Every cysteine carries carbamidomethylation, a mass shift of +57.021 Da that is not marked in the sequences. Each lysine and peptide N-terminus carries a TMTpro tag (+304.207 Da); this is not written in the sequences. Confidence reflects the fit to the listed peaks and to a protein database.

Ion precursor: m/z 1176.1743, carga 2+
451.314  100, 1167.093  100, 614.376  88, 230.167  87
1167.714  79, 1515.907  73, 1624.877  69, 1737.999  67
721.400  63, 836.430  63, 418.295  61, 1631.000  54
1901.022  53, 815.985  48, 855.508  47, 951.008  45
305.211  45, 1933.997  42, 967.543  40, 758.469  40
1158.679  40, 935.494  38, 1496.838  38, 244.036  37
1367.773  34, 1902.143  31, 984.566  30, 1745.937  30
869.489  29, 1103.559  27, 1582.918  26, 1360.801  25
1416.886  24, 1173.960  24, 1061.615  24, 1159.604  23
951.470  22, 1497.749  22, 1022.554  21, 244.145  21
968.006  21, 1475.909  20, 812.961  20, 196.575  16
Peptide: LTSDDVKEQIYK [99%]
Modified residues: only the fixed ones
Chemical formula: C87[13C]21H178N18[15N]6O32
Intensity explained: 59%
Bonds covered: 9 of 11
Observed mass: 2350.334 Da
Order not fixed by the main ion series: T2-D4
Assigned peaks: 305.21 (whole tag), 418.30 (b1), 451.31 (y1), 614.38 (y2), 721.40 (b4), 758.47 (y7^2), 812.96 (b9^2), 815.99 (y8^2), 836.43 (b5), 855.51 (y4), 869.49 (b10^2), 935.49 (b6), 951.01 (b11^2), 967.54 (y11^2), 984.57 (y5), 1367.77 (b7), 1416.89 (y6), 1496.84 (b8), 1515.91 (y7), 1624.88 (b9), 1738.00 (b10), 1901.02 (b11)

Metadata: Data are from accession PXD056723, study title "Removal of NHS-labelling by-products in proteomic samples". The study's record names Homo sapiens and Bos taurus. Sample conditions: strain: Expi293; material: cell line tryptic peptides; treatment: Tris quench. Digest: trypsin. The instrument was Orbitrap Ascend, and the fragmentation method was HCD.